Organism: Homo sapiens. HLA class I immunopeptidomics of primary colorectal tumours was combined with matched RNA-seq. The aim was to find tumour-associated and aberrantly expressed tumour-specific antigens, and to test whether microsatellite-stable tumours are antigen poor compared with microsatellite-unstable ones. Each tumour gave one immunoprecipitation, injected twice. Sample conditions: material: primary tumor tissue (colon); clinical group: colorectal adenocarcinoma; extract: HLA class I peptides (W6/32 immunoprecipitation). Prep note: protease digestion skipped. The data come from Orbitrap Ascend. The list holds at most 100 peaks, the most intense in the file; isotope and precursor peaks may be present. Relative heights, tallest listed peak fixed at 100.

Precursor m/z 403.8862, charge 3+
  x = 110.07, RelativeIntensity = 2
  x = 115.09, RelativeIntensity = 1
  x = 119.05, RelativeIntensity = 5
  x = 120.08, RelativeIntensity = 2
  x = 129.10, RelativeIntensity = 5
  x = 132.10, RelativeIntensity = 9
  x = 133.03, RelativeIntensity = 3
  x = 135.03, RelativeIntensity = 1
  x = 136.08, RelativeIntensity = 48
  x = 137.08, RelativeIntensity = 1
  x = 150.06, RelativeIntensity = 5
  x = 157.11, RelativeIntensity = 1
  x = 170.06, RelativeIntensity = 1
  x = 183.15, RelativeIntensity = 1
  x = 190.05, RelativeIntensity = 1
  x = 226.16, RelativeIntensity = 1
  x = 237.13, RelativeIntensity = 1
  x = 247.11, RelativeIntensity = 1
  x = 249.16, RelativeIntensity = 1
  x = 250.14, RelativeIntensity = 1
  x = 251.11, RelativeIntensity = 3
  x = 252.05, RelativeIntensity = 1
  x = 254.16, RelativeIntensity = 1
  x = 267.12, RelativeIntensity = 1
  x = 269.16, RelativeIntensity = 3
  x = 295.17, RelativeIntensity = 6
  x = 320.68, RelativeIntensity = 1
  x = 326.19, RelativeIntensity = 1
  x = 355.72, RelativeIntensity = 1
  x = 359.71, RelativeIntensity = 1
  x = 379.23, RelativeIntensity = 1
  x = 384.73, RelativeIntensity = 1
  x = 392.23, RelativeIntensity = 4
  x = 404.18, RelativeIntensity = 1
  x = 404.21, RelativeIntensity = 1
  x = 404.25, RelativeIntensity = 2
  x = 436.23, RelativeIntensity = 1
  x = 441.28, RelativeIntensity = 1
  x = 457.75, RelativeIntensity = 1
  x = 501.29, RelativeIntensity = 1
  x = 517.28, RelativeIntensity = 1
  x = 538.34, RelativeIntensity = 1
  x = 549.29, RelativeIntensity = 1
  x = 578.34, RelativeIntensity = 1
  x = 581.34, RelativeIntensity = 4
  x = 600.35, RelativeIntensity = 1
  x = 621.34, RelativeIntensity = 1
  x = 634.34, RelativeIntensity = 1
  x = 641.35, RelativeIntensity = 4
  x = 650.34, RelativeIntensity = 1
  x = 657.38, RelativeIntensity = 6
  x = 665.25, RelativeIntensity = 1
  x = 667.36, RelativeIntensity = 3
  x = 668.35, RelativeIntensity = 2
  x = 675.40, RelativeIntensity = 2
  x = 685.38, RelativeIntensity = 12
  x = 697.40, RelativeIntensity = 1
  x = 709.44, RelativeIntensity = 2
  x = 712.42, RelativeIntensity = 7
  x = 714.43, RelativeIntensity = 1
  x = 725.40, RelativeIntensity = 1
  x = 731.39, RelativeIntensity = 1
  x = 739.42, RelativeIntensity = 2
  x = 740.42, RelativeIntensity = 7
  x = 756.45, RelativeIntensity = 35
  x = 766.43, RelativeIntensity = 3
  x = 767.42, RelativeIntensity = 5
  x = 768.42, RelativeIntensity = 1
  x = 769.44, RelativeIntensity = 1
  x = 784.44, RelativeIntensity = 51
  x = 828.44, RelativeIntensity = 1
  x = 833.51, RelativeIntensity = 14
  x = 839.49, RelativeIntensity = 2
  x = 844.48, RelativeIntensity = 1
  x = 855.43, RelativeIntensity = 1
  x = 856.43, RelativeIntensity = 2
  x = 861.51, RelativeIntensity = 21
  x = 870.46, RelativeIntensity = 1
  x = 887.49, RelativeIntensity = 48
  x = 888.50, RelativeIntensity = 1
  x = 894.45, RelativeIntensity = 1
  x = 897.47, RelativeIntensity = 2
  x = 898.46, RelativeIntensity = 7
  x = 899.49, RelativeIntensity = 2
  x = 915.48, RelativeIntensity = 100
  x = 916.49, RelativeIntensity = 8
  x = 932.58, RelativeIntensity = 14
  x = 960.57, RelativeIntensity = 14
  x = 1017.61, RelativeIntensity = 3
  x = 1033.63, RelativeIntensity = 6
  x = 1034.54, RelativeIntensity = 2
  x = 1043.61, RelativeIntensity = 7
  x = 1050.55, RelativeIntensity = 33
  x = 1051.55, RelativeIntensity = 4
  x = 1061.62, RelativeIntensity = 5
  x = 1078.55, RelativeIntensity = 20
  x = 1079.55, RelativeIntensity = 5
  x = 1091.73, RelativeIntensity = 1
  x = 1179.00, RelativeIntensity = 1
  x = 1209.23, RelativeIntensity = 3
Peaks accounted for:
- 132.10: y(1) +I
- 295.17: y(2) +Y
- 254.16: b(2) +RP
- 685.38: b(6)
- 784.44: b(7) +V
- 915.48: b(8) +M
- 1078.55: b(9) +Y
- 237.13: b(2)-NH3
- 667.36: b(6)-H2O
- 668.35: b(6)-NH3
- 766.43: b(7)-H2O
- 767.42: b(7)-NH3
- 897.47: b(8)-H2O
- 898.46: b(8)-NH3
- 657.38: a(6)
- 756.45: a(7)
- 887.49: a(8)
- 1050.55: a(9)
- 136.08: imm Y
- 137.08: imm Y M+1
- 768.42: b(7)-NH3 M+1
- 888.50: a(8) M+1
- 916.49: b(8) M+1
- 1051.55: a(9) M+1
- 1079.55: b(9) M+1
Best candidate: RPRSSTVMYI
P(correct): 0.99
Close rivals: nothing close
Mods: none
Error: +2.6 ppm
Share of listed intensity explained: 68%
Backbone bonds with an ion: 5 of 9
Taxon: Homo sapiens
Stretches of unproven order: R1-P2, R3-T6